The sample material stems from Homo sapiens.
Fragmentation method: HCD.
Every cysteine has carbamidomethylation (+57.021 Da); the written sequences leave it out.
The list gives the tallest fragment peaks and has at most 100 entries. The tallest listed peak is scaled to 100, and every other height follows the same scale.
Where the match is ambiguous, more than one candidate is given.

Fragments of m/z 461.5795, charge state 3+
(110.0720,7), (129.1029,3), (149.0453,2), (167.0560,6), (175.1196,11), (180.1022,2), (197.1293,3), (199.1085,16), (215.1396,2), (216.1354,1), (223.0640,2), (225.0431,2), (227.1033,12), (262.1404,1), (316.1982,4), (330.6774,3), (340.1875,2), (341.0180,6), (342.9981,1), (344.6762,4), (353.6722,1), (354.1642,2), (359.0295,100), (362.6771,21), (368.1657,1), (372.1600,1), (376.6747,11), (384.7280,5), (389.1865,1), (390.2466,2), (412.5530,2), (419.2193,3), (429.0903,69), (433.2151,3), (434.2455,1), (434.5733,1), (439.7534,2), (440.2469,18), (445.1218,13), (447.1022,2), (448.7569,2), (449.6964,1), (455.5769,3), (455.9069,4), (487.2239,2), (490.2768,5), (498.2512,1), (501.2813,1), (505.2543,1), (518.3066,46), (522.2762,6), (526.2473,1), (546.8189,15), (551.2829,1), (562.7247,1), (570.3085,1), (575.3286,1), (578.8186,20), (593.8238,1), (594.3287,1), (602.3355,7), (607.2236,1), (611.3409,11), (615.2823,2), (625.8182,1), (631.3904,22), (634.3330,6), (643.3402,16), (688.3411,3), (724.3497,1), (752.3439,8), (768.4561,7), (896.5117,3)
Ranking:
  PELM[+15.9949]QHLGASKR (0.99)
Molecular formula: C58H99N19O18S
Calculated monoisotopic mass: 1381.7136 Da
Mass error: +2.2 ppm
Cleavages seen: 9 of 11
Measured neutral mass: 1381.717 Da
Peak labels: 110.0720 -> imm(H), 175.1196 -> y1, 199.1085 -> a2, 216.1354 -> internal SK, 227.1033 -> b2, 316.1982 -> y6²⁺, 340.1875 -> b3, 368.1657 -> b6-NH3²⁺, 376.6747 -> b6²⁺, 384.7280 -> y7²⁺, 389.1865 -> internal LM[+15.9949]Q, 390.2466 -> y3, 433.2151 -> b7²⁺, 439.7534 -> y8-H2O²⁺, 440.2469 -> y8-NH3²⁺, 448.7569 -> y8²⁺, 455.5769 -> prec-H2O³⁺, 455.9069 -> prec-NH3³⁺, 487.2239 -> b4, 490.2768 -> y9-CH4SO²⁺, 501.2813 -> y5-NH3, 518.3066 -> y5, 522.2762 -> y9²⁺, 526.2473 -> internal LM[+15.9949]QH, 546.8189 -> y10-CH4SO²⁺, 551.2829 -> b5-CH4SO, 570.3085 -> y10-NH3²⁺, 578.8186 -> y10²⁺, 611.3409 -> y11-CH4SO²⁺, 615.2823 -> b5, 631.3904 -> y6, 634.3330 -> y11-H2O²⁺, 643.3402 -> y11²⁺, 688.3411 -> b6-CH4SO, 724.3497 -> a6, 752.3439 -> b6, 768.4561 -> y7, 896.5117 -> y8